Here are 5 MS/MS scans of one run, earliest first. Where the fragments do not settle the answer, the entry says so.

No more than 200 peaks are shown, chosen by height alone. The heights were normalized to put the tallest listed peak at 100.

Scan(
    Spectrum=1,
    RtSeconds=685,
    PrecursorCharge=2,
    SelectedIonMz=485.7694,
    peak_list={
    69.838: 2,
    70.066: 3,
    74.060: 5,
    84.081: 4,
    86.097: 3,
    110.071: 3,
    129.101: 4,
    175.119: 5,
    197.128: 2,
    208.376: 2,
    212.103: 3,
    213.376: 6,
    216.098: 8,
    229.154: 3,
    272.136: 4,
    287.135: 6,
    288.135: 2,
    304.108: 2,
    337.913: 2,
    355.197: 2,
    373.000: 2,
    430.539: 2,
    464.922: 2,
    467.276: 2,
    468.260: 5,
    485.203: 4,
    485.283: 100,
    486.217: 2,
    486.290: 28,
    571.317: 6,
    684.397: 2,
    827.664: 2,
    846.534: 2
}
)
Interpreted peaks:
571.32	y5
684.40	y6 +I
216.10	b2 +TN
287.14	b3 +A
129.10	y1-18
74.06	a1
84.08	imm K-17
86.10	imm L/I
110.07	imm H
What it could be: {"TNAIISSHK": 0.50}

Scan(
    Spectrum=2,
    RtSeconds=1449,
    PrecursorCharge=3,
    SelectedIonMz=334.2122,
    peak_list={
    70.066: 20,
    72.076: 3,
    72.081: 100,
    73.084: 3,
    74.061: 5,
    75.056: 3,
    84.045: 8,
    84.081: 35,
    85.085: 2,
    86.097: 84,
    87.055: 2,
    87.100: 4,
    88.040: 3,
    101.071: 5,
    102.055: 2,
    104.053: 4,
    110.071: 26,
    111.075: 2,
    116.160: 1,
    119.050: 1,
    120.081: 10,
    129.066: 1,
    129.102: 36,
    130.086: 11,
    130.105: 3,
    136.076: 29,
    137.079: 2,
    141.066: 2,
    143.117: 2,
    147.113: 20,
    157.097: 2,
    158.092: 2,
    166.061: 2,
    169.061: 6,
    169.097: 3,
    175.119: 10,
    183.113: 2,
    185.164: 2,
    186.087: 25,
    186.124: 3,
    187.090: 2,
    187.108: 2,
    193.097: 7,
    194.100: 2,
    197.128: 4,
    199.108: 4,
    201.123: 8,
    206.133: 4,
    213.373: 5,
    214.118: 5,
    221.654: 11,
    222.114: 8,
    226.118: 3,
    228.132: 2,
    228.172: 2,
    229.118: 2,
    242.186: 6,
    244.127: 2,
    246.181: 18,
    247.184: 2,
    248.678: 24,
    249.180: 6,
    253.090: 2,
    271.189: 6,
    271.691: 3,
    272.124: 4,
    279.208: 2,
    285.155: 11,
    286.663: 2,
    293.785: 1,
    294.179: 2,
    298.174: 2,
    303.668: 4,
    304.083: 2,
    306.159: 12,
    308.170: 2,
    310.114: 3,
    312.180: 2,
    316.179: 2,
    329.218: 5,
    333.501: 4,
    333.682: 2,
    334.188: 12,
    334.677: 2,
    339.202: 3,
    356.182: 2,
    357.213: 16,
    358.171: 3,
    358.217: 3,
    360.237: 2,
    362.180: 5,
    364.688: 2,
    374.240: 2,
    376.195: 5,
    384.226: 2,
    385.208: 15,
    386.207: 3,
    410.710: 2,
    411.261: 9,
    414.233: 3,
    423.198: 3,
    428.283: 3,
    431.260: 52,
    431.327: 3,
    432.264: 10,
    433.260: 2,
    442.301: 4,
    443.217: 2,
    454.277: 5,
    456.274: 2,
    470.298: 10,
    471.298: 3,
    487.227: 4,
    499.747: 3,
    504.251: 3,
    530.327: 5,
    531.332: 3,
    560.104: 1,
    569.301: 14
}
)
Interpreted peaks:
147.11	y1 +K
74.06	y1(2+)
246.18	y2 +V
374.24	y3 +Q
431.26	y4 +G
530.33	y5 +V
242.19	b2 +LK
357.21	b3 +D
470.30	b4 +I
129.10	y1-18
130.09	y1-17
228.17	y2-18
414.23	y4-17
339.20	b3-18
329.22	a3
442.30	a4
157.10	VG internal
158.09	GQ-28 internal
186.09	GQ internal
201.12	DI-28 internal
228.13	QV internal
229.12	DI internal
244.13	KD internal
285.16	VGQ internal
384.23	VGQV internal
385.21	DIVG internal
72.08	imm V
84.05	imm Q-17
84.08	imm K-17
86.10	imm L/I
88.04	imm D
101.07	imm Q
73.08	imm V isotope
85.09	imm K-17 isotope
87.10	imm L/I isotope
130.11	y1-18 isotope
187.09	GQ internal isotope
247.18	y2 isotope
358.22	b3 isotope
432.26	y4 isotope
471.30	b4 isotope
531.33	y5 isotope
What it could be: {"LKDIVGQVK at M+1": 0.90}
Mods: none | Elemental formula: C45H82N12O13 | Calculated monoisotopic mass: 998.6124 Da | Bonds covered: 7 of 8

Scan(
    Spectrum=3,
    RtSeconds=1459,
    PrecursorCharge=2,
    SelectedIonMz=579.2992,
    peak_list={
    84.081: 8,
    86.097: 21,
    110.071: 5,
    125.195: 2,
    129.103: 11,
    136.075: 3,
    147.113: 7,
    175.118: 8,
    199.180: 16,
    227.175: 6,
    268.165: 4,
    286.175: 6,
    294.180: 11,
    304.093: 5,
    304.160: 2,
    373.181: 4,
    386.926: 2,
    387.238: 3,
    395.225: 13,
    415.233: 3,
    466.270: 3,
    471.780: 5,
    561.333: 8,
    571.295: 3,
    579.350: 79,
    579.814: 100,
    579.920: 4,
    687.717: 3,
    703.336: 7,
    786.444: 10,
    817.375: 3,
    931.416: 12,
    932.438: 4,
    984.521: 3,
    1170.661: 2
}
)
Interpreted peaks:
175.12	y1 +R
304.16	y2 +E
703.34	y6
817.38	y7 +N
931.42	y8 +N
227.18	b2 +LL
199.18	a2
86.10	imm L/I
What it could be: {"LLNNGEVNER": 0.90}
Mods: none | Elemental formula: C47H80N16O18 | Calculated monoisotopic mass: 1156.5836 Da | Bonds covered: 5 of 9

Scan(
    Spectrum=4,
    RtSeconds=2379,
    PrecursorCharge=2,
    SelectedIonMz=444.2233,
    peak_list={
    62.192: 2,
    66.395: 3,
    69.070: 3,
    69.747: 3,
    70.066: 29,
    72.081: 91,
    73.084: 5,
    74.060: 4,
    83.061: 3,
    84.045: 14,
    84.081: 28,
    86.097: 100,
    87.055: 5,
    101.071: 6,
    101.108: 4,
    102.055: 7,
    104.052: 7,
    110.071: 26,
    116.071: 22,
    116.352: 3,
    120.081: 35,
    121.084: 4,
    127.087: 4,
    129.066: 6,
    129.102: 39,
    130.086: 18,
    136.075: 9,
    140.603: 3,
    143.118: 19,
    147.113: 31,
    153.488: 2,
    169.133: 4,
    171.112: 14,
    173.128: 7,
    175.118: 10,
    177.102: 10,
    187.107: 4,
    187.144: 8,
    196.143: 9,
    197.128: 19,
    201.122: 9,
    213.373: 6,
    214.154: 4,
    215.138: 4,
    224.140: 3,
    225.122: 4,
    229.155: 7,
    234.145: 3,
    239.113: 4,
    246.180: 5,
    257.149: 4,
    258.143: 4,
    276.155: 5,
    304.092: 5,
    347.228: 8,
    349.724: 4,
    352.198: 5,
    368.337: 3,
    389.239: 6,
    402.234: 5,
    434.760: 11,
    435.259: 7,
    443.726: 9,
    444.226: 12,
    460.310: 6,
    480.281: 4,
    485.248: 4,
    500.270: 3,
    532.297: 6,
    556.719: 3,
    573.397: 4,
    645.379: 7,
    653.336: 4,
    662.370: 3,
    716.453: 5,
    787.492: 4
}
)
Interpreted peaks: none made
What it could be: not identified

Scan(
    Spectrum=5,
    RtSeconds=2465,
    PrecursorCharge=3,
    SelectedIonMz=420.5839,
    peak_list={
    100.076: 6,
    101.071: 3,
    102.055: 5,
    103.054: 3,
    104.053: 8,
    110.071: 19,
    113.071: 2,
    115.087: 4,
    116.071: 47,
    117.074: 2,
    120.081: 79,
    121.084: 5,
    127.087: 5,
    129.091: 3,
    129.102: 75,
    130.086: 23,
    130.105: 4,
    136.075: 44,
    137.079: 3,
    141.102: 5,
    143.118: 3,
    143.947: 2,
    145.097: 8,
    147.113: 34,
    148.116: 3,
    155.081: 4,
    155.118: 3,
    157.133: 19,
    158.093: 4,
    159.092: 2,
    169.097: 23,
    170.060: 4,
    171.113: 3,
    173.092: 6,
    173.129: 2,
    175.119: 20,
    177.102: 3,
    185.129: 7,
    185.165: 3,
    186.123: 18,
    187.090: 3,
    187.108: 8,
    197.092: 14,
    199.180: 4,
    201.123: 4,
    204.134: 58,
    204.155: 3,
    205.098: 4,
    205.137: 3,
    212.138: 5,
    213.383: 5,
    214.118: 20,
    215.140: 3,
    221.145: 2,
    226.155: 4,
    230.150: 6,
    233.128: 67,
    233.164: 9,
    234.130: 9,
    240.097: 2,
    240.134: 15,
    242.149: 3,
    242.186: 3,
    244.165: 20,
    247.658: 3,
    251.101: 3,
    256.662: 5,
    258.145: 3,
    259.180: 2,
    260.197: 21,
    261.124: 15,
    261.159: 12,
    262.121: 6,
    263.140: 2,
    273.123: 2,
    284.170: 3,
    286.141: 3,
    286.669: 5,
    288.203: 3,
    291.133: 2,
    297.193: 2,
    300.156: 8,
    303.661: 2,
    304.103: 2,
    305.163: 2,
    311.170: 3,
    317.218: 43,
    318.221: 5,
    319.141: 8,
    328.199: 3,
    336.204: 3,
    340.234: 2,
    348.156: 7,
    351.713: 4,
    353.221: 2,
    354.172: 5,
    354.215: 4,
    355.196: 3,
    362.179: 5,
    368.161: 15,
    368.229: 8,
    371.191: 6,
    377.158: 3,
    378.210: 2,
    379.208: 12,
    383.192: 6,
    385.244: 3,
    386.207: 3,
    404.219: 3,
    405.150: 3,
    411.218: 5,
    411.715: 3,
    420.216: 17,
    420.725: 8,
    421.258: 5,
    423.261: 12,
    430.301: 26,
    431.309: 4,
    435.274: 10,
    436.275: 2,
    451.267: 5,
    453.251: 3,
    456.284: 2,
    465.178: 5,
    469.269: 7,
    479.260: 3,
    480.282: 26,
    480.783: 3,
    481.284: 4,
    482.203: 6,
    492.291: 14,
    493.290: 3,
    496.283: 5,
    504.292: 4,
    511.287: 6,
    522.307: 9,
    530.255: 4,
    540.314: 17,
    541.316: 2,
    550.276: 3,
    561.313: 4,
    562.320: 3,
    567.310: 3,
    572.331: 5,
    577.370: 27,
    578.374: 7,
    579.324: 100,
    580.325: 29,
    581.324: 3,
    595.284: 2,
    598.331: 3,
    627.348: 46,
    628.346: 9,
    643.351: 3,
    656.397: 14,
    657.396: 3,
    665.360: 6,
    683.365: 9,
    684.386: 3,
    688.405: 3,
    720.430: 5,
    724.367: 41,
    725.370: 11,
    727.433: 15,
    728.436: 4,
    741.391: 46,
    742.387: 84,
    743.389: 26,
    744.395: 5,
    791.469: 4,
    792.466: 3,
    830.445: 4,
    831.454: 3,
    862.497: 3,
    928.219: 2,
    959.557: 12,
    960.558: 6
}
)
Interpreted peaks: none made
What it could be: unassigned

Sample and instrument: In terms of species, the sample is from Maribacter sp. MAR_2009_72. Enzyme used for proteolysis: trypsin. How were the spectra acquired? On Q Exactive HF, using HCD.